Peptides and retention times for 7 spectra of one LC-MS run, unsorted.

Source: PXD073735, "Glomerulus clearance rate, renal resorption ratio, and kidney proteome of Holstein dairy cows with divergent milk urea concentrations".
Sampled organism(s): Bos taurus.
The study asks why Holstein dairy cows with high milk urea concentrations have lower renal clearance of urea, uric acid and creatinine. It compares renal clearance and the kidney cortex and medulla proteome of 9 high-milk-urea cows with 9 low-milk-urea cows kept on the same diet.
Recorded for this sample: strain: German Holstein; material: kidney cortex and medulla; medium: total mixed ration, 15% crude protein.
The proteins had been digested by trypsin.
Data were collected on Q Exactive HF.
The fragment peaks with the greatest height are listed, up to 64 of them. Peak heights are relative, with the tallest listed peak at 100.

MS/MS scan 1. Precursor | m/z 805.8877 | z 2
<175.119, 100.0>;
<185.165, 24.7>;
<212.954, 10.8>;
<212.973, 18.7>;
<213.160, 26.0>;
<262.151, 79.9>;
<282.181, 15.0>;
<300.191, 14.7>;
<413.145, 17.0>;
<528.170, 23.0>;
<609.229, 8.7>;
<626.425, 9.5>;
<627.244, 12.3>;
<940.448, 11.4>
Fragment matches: 175.119: y1 +R, 262.151: y2 +S, 413.145: y3 +C(triox), 528.170: y4 +D, 627.244: y5 +V, 213.160: b2 +LV, 300.191: b3 +S, 609.229: y5-H2O, 282.181: b3-H2O, 185.165: a2
Suggested sequence: LVSLSEQNLVDC(triox)SR
Confidence: 85%
Alternatives: anything else 15%
RT (min): 57.8

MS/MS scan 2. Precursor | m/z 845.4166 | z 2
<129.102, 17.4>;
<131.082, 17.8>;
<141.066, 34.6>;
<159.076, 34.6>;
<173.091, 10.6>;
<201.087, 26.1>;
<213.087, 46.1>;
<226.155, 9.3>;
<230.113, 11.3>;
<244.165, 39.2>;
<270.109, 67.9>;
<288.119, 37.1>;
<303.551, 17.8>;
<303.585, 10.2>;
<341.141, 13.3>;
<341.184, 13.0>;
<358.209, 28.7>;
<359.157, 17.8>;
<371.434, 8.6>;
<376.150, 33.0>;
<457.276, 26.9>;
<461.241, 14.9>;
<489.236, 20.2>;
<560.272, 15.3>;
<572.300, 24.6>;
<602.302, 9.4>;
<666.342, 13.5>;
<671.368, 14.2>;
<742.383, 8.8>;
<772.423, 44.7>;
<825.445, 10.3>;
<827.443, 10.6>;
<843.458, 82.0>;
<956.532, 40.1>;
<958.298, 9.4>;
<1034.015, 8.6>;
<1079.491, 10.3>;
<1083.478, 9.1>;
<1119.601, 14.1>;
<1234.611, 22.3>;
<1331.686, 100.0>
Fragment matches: 244.165: y2 +PK, 358.209: y3 +N, 457.276: y4 +V, 572.300: y5 +D, 671.368: y6 +V, 772.423: y7 +T, 843.458: y8 +A, 956.532: y9 +L, 1119.601: y10 +Y, 1234.611: y11 +D, 1331.686: y12 +P, 666.342: y12++, 159.076: b2 +GT, 288.119: b3 +E, 359.157: b4 +A, 129.102: y1-H2O, 226.155: y2-H2O, 341.184: y3-NH3, 825.445: y8-H2O, 141.066: b2-H2O, 270.109: b3-H2O, 341.141: b4-H2O, 131.082: a2, 173.091: int AT, 201.087: int EA, 213.087: int PD, 376.150: int PDY, 489.236: int PDYL, 560.272: int PDYLA
Suggested sequence: GTEAPDYLATVDVNPK
Confidence: 99%
Alternatives: none
RT (min): 57.3

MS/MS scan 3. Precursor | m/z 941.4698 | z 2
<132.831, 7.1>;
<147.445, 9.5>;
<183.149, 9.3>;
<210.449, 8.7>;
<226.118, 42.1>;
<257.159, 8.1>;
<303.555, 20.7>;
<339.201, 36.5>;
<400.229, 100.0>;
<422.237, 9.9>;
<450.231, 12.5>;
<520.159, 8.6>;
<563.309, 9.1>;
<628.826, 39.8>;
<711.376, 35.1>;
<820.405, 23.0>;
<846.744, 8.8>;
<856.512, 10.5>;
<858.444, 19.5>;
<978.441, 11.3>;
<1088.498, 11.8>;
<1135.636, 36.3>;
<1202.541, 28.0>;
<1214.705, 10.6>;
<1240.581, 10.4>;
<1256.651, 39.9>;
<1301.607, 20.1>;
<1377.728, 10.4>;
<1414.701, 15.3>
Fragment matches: 400.229: y3 +PQR, 711.376: y6 +PVD, 858.444: y7 +F, 1088.498: y9 +DN(deam), 1202.541: y10 +N, 1301.607: y11 +V, 1414.701: y12 +L, 820.405: y14++ +PQ, 450.231: b4-H2O, 226.118: int PQ, 339.201: int LPQ
Suggested sequence: ELPQLVNDN(deam)FPVDPQR
Confidence: 90%
Alternatives: none
RT (min): 71.6

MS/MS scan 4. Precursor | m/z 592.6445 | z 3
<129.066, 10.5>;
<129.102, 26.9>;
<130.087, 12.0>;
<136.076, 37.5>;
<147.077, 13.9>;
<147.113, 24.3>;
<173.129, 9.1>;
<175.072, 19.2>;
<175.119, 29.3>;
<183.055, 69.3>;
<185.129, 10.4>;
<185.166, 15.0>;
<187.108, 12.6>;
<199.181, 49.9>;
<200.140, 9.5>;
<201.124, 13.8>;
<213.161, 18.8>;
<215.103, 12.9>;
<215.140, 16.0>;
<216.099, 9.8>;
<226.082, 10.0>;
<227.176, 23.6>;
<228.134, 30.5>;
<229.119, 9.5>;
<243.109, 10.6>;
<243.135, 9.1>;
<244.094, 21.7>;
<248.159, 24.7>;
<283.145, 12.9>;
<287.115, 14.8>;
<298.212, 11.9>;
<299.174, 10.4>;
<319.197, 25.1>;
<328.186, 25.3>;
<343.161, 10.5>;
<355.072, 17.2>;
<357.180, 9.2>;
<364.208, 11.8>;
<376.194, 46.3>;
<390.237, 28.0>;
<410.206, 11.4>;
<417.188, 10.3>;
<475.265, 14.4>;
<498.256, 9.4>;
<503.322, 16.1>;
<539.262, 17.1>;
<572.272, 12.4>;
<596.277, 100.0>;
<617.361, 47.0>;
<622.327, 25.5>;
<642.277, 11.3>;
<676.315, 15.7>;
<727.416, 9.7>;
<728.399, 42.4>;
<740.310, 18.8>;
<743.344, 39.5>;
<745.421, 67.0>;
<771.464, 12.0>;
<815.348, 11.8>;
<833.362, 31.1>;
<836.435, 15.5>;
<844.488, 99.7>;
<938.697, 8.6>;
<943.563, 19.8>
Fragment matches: 147.113: y1 +K, 248.159: y2 +T, 319.197: y3 +A, 390.237: y4 +A, 503.322: y5 +L, 617.361: y6 +N, 745.421: y7 +Q, 844.488: y8 +V, 943.563: y9 +V, 175.072: b2 +SS, 833.362: b8, 129.102: y1-H2O, 130.087: y1-NH3, 187.108: y4-NH3++, 727.416: y7-H2O, 728.399: y7-NH3, 364.208: y7-H2O++, 836.435: y16-NH3++, 572.272: b6-H2O, 815.348: b8-H2O, 147.077: a2, 299.174: int NLA, 328.186: int EVV, 343.161: int NEV, 357.180: int LNE
Suggested sequence: SSQSSLNEVVQNLAATK
Confidence: 99%
Alternatives: none
RT (min): 61.2

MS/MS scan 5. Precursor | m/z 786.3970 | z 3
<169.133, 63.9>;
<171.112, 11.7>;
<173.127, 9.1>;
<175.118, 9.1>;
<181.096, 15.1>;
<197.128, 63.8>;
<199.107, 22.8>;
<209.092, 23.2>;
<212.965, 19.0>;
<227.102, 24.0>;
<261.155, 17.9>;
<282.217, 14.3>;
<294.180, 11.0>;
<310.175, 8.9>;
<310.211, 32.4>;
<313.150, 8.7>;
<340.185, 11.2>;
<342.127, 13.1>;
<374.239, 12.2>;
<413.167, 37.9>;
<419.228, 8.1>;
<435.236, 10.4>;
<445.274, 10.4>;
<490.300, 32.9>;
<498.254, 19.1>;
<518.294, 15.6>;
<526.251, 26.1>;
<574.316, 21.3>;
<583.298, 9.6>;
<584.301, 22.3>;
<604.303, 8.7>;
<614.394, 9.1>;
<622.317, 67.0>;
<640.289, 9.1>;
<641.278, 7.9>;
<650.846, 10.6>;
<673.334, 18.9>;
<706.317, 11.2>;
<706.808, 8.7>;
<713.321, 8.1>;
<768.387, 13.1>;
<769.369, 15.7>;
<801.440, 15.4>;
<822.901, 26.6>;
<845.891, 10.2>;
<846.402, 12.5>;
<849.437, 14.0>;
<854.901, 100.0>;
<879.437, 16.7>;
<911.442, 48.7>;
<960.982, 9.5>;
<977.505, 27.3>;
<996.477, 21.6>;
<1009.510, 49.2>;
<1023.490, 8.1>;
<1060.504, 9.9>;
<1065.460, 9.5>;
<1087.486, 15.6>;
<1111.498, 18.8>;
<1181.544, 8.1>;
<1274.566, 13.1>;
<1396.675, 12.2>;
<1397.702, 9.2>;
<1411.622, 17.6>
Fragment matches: 310.175: y2 +YK, 622.317: y5 +PTN, 849.437: y8 +GGI, 996.477: y9 +M(ox), 1111.498: y10 +N(deam), 1274.566: y11 +Y, 1411.622: y12 +H, 706.317: y12++, 854.901: y15++ +PTV, 911.442: y16++ +L, 960.982: y17++ +V, 1009.510: y18++ +P, 673.334: y18+++, 227.102: b2 +EP, 340.185: b3 +I, 604.303: y5-H2O, 822.901: y15-CH4SO++, 845.891: y15-H2O++, 879.437: y16-CH4SO++, 977.505: y18-CH4SO++, 209.092: b2-H2O, 419.228: b4-H2O, 518.294: b5-H2O, 199.107: a2, 169.133: int PV-CO, 171.112: int GI, 197.128: int PV, 310.211: int IPV, 313.150: int PTN, 435.236: int PTVH, 713.321: int PTVHYN(deam)
Suggested sequence: EPIPVLPTVHYN(deam)M(ox)GGIPTNYK
Confidence: 99%
Alternatives: none
RT (min): 68.0

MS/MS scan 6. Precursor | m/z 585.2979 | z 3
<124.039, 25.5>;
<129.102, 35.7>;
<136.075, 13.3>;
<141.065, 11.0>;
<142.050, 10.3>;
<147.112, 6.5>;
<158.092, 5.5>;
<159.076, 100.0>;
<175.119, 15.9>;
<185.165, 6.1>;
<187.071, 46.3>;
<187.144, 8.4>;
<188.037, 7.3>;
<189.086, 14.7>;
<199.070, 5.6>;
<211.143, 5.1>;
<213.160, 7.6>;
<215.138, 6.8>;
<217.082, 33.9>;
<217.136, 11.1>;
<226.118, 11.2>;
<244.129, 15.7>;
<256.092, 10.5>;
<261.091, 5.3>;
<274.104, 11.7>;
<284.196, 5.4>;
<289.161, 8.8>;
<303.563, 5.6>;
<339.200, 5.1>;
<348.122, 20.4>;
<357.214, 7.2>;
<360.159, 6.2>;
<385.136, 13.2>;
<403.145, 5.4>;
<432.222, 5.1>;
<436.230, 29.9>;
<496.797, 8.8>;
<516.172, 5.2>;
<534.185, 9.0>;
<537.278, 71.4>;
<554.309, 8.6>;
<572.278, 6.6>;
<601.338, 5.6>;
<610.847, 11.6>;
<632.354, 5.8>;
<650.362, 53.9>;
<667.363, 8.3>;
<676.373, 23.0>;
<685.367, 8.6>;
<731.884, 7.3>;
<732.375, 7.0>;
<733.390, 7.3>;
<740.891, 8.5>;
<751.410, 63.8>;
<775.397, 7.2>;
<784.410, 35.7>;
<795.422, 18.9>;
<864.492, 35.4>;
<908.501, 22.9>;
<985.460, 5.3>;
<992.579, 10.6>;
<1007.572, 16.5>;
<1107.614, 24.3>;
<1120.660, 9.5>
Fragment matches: 175.119: y1 +R, 289.161: y2 +N, 436.230: y3 +F, 537.278: y4 +T, 650.362: y5 +L, 751.410: y6 +T, 864.492: y7 +L, 992.579: y8 +K, 496.797: y8++, 1107.614: y9 +D, 554.309: y9++, 610.847: y10++ +I, 676.373: y11++ +M, 740.891: y12++ +E, 784.410: y13++ +S, 187.071: b2 +N(deam)A, 274.104: b3 +S, 403.145: b4 +E, 534.185: b5 +M, 158.092: y1-NH3, 632.354: y5-H2O, 733.390: y6-H2O, 667.363: y11-H2O++, 731.884: y12-H2O++, 732.375: y12-NH3++, 775.397: y13-H2O++, 256.092: b3-H2O, 385.136: b4-H2O, 516.172: b5-H2O, 985.460: b9-H2O, 159.076: a2, 187.144: int LT-CO, 189.086: int SE-CO, 199.070: int SE-H2O, 215.138: int LT, 217.082: int SE, 244.129: int DK, 261.091: int EM, 348.122: int SEM, 357.214: int IDK, 360.159: int MID
Suggested sequence: N(deam)ASEMIDKLTLTFNR
Confidence: 98%
Alternatives: none
RT (min): 80.3

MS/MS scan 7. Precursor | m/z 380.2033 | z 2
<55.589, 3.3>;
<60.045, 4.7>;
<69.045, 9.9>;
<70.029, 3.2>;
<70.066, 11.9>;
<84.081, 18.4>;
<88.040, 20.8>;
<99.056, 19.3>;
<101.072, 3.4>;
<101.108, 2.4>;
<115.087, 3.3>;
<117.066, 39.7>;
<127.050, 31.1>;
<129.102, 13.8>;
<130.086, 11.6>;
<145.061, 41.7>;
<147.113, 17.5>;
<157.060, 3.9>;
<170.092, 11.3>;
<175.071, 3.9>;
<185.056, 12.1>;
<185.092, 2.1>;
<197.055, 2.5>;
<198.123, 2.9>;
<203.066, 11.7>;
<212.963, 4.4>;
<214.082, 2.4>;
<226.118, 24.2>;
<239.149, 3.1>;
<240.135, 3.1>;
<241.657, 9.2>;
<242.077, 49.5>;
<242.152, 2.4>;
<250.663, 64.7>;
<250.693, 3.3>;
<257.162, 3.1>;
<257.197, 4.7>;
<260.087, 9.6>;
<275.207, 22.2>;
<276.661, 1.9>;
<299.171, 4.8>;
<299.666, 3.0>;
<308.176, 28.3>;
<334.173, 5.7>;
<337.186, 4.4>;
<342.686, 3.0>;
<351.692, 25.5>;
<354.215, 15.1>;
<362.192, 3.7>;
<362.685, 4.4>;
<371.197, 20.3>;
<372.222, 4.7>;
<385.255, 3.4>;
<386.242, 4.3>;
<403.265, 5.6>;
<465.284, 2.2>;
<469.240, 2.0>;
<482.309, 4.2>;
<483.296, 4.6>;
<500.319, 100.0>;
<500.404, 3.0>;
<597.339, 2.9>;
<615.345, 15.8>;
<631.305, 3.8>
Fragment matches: 147.113: y1 +K, 275.207: y2 +K, 403.265: y3 +Q, 500.319: y4 +P, 250.663: y4++, 615.345: y5 +D, 308.176: y5++, 351.692: y6++ +S, 145.061: b2 +GS, 260.087: b3 +D, 129.102: y1-H2O, 130.086: y1-NH3, 257.197: y2-H2O, 385.255: y3-H2O, 386.242: y3-NH3, 482.309: y4-H2O, 483.296: y4-NH3, 242.152: y4-NH3++, 597.339: y5-H2O, 299.171: y5-H2O++, 299.666: y5-NH3++, 342.686: y6-H2O++, 127.050: b2-H2O, 242.077: b3-H2O, 117.066: a2, 371.197: prec-H2O++, 175.071: int SD-CO, 185.056: int SD-H2O, 198.123: int PQ-CO, 203.066: int SD, 226.118: int PQ, 257.162: int QK, 354.215: int PQK, 469.240: int DPQK, 60.045: immonium S, 70.066: immonium P, 84.081: immonium K-NH3, 88.040: immonium D, 101.072: immonium Q, 101.108: immonium K
Suggested sequence: GSDPQKK
Confidence: 99%
Alternatives: none
RT (min): 5.3